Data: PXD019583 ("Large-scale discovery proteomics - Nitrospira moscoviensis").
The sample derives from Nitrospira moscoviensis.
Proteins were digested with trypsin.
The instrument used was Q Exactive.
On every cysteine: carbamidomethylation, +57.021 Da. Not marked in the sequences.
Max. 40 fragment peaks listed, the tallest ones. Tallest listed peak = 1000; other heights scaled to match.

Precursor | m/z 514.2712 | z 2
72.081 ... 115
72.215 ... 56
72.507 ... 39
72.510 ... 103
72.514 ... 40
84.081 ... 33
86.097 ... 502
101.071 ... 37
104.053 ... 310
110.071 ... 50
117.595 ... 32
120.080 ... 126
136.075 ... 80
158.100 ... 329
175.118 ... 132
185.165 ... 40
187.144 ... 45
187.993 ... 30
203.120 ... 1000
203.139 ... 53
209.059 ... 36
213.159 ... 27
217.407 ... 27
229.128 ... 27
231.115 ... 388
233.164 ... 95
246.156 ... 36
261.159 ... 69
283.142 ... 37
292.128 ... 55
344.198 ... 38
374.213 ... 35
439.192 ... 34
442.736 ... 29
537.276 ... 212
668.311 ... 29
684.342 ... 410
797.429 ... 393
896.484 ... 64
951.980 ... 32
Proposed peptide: MVIFYQAR [99%]
Modifications: none
Monoisotopic mass: 1026.5321 Da
Mass error: -4.1 ppm
Matched intensity: 80%
Bonds covered: 6 of 7
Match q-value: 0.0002
Observed mass: 1026.528 Da
Matched peaks: 175.118 [y1], 246.156 [y2], 374.213 [y3], 537.276 [y4], 684.342 [y5], 797.429 [y6], 231.115 [b2], 344.198 [b3], 229.128 [y2-NH3], 203.120 [a2], 185.165 [internal VI-CO], 213.159 [internal VI], 233.164 [internal IF-CO], 261.159 [internal IF], 292.128 [internal YQ], 439.192 [internal FYQ], 72.081 [V immonium], 86.097 [L/I immonium], 101.071 [Q immonium], 104.053 [M immonium], 120.080 [F immonium], 136.075 [Y immonium]